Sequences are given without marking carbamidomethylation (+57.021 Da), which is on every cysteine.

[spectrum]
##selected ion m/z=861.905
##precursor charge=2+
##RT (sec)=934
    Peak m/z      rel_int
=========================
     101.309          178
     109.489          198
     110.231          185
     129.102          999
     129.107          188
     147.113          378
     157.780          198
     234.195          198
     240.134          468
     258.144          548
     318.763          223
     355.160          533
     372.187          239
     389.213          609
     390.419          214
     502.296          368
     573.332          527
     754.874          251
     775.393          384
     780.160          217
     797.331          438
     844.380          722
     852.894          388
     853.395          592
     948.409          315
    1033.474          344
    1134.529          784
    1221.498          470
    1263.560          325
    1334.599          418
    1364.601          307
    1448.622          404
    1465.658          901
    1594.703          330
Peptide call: KETTETEESDALNQK [99%]
Modifications: none
Elemental formula: C69H115N19O32
Calculated monoisotopic mass: 1721.7956 Da
Matched intensity: 73%
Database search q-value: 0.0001
Protein match: 40S ribosomal protein S8 (LOC116305119, A0A6P8IUU3)
Observed mass: 1721.795 Da
Ions assigned:
- y1-H2O+, 129.102
- y1+, 147.113
- b2-H2O+, 240.134
- b2+, 258.144
- y3-NH3+, 372.187
- y3+, 389.213
- y4+, 502.296
- y5+, 573.332
- y7+, 775.393
- precursor-H2O++, 852.894
- precursor-NH3++, 853.395
- b8+, 948.409
- y9+, 1033.474
- y10+, 1134.529
- b11+, 1221.498
- y11+, 1263.560
- b12+, 1334.599
- y12+, 1364.601
- b13+, 1448.622
- y13+, 1465.658
- y14+, 1594.703

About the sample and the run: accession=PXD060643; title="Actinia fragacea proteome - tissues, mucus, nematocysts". Origin (species): Actinia fragacea. Sample conditions: material: nematocysts; extract: SDT buffer protein extract, trypsin digest. Proteolysis: trypsin. Note that the instrument was Q Exactive HF.